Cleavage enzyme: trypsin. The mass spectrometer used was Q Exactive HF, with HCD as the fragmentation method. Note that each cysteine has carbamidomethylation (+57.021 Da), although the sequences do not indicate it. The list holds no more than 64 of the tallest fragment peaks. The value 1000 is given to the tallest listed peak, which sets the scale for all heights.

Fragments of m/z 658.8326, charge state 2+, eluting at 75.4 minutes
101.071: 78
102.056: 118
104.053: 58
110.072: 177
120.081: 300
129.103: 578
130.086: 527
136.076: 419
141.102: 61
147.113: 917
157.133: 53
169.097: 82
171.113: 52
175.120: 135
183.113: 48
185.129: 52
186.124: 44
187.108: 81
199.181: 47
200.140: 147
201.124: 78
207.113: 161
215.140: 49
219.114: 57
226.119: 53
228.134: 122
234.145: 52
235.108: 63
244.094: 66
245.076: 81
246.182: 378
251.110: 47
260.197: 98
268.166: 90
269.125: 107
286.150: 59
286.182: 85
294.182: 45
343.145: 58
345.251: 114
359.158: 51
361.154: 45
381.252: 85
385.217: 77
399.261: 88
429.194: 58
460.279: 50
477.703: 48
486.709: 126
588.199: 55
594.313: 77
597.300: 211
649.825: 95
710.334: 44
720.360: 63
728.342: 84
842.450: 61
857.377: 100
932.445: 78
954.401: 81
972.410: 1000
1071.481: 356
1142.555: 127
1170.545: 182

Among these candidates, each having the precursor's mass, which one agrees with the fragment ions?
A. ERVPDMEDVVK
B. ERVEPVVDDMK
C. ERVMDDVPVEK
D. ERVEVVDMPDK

The answer is ERVPDMEDVVK, option A. A count of matched b and y ions gives 17 for A, 6 for B, 6 for C and 6 for D.

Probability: 0.99
Identified fragments: 102.06 a1, 104.05 imm M, 129.10 y1-H2O, 130.09 y1-NH3, 147.11 y1, 245.08 int. ED, 246.18 y2, 269.13 b2-NH3, 286.15 b2, 345.25 y3, 385.22 b3, 429.19 b7 2+, 460.28 y4, 477.70 b8-H2O 2+, 486.71 b8 2+, 588.20 int. PDMED, 594.31 y10 2+, 597.30 b5, 649.83 prec-H2O 2+, 710.33 b6-H2O, 720.36 y6, 728.34 b6, 857.38 b7, 932.45 y8, 954.40 b8-H2O, 972.41 b8, 1071.48 b9, 1142.56 a10, 1170.55 b10